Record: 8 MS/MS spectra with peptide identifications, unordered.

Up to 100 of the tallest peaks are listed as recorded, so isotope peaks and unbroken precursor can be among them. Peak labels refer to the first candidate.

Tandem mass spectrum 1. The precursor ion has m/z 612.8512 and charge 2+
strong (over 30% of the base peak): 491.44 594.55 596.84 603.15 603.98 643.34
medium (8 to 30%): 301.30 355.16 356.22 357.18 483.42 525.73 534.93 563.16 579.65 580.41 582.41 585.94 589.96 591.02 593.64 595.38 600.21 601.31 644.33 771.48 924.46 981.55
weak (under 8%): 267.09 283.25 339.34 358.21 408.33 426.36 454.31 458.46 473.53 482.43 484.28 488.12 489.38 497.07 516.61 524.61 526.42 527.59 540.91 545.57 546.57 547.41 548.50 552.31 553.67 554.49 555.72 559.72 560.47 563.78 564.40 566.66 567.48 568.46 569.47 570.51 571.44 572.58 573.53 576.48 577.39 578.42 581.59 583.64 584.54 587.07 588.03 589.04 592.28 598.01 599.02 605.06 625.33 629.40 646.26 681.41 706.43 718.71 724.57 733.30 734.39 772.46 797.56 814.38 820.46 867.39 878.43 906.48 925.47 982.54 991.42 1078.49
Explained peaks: 301.30 = y3 +PGK, 489.38 = y5 +TS, 643.34 = y7 +PG, 771.48 = y8 +K, 981.55 = y10 +PI, 491.44 = y10++, 534.93 = y11++ +S, 454.31 = b5, 582.41 = b6 +K, 924.46 = b10, 1078.49 = b12 +PG, 625.33 = y7-H2O, 820.46 = b9-NH3, 906.48 = b10-H2O, 426.36 = a5, 603.98 = p-H2O++, 644.33 = y7 M+1, 772.46 = y8 M+1, 925.47 = b10 M+1, 982.54 = y10 M+1
Ranking:
  VGSPIKPGTSPGK (confidence 0.99)

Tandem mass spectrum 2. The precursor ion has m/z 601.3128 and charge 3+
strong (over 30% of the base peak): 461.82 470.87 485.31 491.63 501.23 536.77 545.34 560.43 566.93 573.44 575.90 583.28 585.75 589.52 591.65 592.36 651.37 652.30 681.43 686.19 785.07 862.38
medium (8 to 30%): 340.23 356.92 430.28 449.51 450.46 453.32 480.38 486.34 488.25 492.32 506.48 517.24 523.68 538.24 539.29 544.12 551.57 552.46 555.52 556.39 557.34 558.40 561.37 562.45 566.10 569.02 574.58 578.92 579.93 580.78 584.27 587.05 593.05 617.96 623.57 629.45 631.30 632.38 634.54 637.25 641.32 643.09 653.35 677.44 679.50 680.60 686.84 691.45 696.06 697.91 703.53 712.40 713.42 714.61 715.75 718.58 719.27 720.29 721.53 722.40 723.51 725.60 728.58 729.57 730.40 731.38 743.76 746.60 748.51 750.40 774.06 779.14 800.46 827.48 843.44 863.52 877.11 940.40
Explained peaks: 501.23 = y4, 730.40 = y6 +QT, 843.44 = y7 +L, 940.40 = y8 +P, 470.87 = y8++, 575.90 = y10++ +PL, 632.38 = y11++ +L, 652.30 = b5, 862.38 = b7 +PL, 480.38 = b8++ +P, 536.77 = b9++ +L, 651.37 = b11++ +QT, 750.40 = b13++ +PT, 712.40 = y12++ or y6-H2O, 653.35 = b5 M+1, 731.38 = y6 M+1, 863.52 = b7 M+1
Ranking:
  SQYC[Carbamidomethyl]LPLPLQTPTQR (confidence 0.99)

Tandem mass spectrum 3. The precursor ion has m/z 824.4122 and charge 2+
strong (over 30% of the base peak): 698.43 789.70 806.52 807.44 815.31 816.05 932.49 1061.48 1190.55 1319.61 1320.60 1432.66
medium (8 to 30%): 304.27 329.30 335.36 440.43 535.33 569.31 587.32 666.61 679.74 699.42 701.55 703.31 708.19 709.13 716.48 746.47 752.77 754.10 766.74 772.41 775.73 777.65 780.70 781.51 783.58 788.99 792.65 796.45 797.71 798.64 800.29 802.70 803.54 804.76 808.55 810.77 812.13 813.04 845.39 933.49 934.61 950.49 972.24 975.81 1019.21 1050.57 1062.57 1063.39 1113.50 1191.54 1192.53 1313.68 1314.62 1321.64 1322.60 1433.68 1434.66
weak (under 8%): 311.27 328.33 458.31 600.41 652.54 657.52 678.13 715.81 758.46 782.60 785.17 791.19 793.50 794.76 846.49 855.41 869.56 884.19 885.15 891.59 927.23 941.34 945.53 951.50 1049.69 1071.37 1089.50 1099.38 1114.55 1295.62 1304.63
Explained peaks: 535.33 = y5, 698.43 = y6 +Y, 845.39 = y7 +F, 932.49 = y8 +S, 1061.48 = y9 +E, 1190.55 = y10 +E, 1319.61 = y11 +E, 1432.66 = y12 +I, 329.30 = b3 +SKI, 458.31 = b4 +E, 587.32 = b5 +E, 716.48 = b6 +E, 803.54 = b7 +S, 950.49 = b8 +F, 1113.50 = b9 +Y, 1313.68 = b11 +SI, 311.27 = b3-H2O, 569.31 = b5-H2O, 1295.62 = b11-H2O, 815.31 = p-H2O++, 846.49 = y7 M+1, 933.49 = y8 M+1, 951.50 = b8 M+1, 1062.57 = y9 M+1, 1114.55 = b9 M+1, 1191.54 = y10 M+1, 1314.62 = b11 M+1, 1320.60 = y11 M+1, 1433.68 = y12 M+1
Ranking:
  SKIEEESFYSISTK (confidence 0.99)

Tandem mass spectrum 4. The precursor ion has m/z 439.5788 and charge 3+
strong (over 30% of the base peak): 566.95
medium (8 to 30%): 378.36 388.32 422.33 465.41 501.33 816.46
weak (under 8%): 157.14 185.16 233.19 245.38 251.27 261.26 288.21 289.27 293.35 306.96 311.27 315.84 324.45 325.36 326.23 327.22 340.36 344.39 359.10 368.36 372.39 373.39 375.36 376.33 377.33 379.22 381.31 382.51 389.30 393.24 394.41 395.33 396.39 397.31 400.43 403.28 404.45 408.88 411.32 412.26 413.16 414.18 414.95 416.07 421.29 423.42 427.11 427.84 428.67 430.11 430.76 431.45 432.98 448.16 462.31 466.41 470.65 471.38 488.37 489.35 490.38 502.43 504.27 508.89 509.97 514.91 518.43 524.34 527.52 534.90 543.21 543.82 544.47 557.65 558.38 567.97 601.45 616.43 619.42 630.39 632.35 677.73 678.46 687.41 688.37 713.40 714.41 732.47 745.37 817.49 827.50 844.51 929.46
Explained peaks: 289.27 = y2 +NR, 388.32 = y3 +V, 501.33 = y4 +L, 251.27 = y4++, 630.39 = y5 +E, 566.95 = y9++, 185.16 = b2 +AL, 411.32 = b4 +PE, 524.34 = b5 +L, 687.41 = b6 +Y, 344.39 = b6++, 816.46 = b7 +E, 408.88 = b7++, 465.41 = b8++ +L, 514.91 = b9++ +V, 389.30 = y3 M+1, 412.26 = b4 M+1, 502.43 = y4 M+1, 688.37 = b6 M+1, 817.49 = b7 M+1
Ranking:
  ALPELYELVNR (confidence 0.99)

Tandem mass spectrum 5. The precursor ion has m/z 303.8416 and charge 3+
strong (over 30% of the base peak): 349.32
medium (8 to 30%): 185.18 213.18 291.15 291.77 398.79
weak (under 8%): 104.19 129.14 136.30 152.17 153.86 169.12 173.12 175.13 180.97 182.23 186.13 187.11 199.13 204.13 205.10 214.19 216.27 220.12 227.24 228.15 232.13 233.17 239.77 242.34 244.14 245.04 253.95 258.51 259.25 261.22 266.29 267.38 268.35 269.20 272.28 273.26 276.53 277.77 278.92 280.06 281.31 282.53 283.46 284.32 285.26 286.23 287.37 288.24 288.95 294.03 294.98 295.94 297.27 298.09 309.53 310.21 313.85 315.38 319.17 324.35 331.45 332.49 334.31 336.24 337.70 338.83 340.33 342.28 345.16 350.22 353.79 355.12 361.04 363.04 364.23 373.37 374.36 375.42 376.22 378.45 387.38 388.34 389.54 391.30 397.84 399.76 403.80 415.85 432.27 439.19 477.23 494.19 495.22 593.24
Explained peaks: 204.13 = y2 +GK, 285.26 = y5++ +HID, 349.32 = y7++ +AG, 398.79 = y8++ +V, 213.18 = b2 +LV, 185.18 = a2
Ranking:
  LVAGHIDGK (confidence 0.98)

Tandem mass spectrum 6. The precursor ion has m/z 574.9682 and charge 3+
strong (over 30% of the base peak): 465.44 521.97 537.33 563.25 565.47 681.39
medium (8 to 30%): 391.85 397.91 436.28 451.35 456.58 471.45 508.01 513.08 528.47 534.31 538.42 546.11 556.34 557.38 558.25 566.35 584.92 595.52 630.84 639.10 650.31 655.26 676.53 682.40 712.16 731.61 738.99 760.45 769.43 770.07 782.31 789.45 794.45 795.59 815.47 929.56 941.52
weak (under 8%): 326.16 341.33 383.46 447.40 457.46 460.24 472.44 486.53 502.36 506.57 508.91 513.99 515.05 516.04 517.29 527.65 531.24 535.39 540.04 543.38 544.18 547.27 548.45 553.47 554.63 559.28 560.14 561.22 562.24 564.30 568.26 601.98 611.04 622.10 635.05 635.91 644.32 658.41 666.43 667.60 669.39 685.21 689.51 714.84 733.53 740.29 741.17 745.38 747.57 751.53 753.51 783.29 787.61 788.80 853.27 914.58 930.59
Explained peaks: 447.40 = y4, 534.31 = y5 +S, 681.39 = y6 +F, 794.45 = y7 +I, 397.91 = y7++, 941.52 = y8 +F, 471.45 = y8++, 669.39 = b5, 782.31 = b6 +L, 391.85 = b6++, 929.56 = b7 +F, 465.44 = b7++, 521.97 = b8++ +I, 595.52 = b9++ +F, 639.10 = b10++ +S, 731.61 = b12++ +NA, 535.39 = y5 M+1, 682.40 = y6 M+1, 783.29 = b6 M+1, 795.59 = y7 M+1, 930.59 = b7 M+1
Ranking:
  TRWPQLFIFSNADK (confidence 0.99)

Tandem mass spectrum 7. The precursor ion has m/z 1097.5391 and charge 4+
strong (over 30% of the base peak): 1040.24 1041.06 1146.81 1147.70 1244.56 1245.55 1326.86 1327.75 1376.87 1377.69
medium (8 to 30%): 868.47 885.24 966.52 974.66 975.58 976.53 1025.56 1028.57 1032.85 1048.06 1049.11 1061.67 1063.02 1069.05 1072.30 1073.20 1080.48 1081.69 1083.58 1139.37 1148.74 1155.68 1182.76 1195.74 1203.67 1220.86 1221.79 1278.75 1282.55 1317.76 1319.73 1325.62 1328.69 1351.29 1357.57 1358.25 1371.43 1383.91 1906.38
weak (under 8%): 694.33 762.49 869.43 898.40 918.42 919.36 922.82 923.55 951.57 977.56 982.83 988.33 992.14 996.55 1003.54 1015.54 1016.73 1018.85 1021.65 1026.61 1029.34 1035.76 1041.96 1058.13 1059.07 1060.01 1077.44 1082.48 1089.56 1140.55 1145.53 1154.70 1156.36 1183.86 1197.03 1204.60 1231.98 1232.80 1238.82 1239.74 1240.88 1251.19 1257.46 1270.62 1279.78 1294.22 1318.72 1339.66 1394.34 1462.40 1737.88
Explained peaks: 898.40 = y7, 1139.37 = y9 +IQ, 1339.66 = y11 +TV, 1040.24 = y18++, 1220.86 = y21++ +FIT, 1326.86 = y23++ +PD, 1383.91 = y24++ +N, 976.53 = y25+++ +C[Carbamidomethyl], 1025.56 = y26+++ +F, 1244.56 = y31+++, 1357.57 = y34+++ +PEI, 951.57 = b8, 868.47 = b14++, 974.66 = b16++ +PD, 1048.06 = b17++ +F, 1203.67 = b20++ +ITP, 1371.43 = b35+++, 1081.69 = y19-H2O++, 1317.76 = y23-H2O++, 1140.55 = y9 M+1
Ranking:
  FLGPEIFFHPEFC[Carbamidomethyl]NPDFITPISEVVDTVIQHC[Carbamidomethyl]PIDTR (confidence 0.99)

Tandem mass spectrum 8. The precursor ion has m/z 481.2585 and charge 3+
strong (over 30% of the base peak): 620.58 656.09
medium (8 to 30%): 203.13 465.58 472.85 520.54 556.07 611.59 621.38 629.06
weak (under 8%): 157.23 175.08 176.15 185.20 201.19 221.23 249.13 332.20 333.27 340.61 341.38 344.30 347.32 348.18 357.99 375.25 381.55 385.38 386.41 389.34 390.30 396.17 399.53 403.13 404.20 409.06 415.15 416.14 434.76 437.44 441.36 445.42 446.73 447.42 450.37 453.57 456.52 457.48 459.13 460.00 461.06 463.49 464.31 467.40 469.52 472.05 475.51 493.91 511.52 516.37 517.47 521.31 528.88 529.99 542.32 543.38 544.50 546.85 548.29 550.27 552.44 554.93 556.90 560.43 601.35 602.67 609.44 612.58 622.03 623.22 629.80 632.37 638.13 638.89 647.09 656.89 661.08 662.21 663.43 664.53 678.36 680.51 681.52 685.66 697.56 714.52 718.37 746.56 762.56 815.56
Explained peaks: 385.38 = y3 +PIR, 543.38 = y5 +SA, 446.73 = y8++ +LVH, 556.07 = y10++ +AF, 620.58 = y11++ +E, 656.09 = y12++ +A, 203.13 = b2 +MA, 403.13 = b4 +EA, 611.59 = y11-H2O++, 647.09 = y12-H2O++, 520.54 = y9++ or b10-H2O++, 386.41 = y3 M+1, 404.20 = b4 M+1, 544.50 = y5 M+1
Ranking:
  MAEAFLVHSAPIR (confidence 0.99)

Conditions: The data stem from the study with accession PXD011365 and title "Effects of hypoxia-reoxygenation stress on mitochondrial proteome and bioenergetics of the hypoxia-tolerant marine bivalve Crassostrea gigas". The biological source of the sample is Magallana gigas. Protease for the digest: trypsin. MS2 resolution: low (0.5 m/z tolerance).